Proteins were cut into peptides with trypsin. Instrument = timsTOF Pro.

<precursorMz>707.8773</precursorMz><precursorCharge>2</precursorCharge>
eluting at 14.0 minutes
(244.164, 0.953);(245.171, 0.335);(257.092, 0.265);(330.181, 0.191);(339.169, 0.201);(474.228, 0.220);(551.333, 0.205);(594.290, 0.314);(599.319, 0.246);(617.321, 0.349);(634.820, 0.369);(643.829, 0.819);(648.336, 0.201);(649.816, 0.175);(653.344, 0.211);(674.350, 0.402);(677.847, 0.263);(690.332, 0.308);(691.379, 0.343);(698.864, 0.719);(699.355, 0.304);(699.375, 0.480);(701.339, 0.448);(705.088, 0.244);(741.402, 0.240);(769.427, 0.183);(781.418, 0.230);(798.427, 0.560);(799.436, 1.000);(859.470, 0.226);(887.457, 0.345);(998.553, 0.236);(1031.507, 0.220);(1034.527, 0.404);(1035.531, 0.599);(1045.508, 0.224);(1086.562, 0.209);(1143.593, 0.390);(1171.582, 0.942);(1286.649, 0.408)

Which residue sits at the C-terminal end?
Lysine, i.e. K.

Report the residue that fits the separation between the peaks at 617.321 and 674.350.
Here the gap is 57.029, a match for glycine (G) with its residue mass of 57.021.

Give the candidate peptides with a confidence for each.
SNKSSIGNVFHPK
Estimated probability: 0.99
Alternatives: none

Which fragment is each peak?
{"y2+": 244.16, "b3+": 330.18, "b6-H2O+": 599.32, "b6+": 617.32, "b12++": 634.82, "b7+": 674.35, "precursor-H2O++": 698.86, "precursor-NH3++": 699.36, "y6+": 741.40, "y7+": 798.43, "b9+": 887.46, "y9+": 998.55, "b10+": 1034.53, "a11+": 1143.59, "b11+": 1171.58}

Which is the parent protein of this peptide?
Cytoplasmic dynein 2 heavy chain 1 (IZO911_LOCUS31345, A0A815A2L3, Adineta steineri), residues 146 to 158 (shared; other genes: 6).

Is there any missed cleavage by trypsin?
No cut occurred after K3, so the count is 1.

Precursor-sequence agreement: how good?
Theory gives m/z 707.8755; the error is then +2.5 ppm.

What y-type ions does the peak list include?
y2, y6, y7 and y9.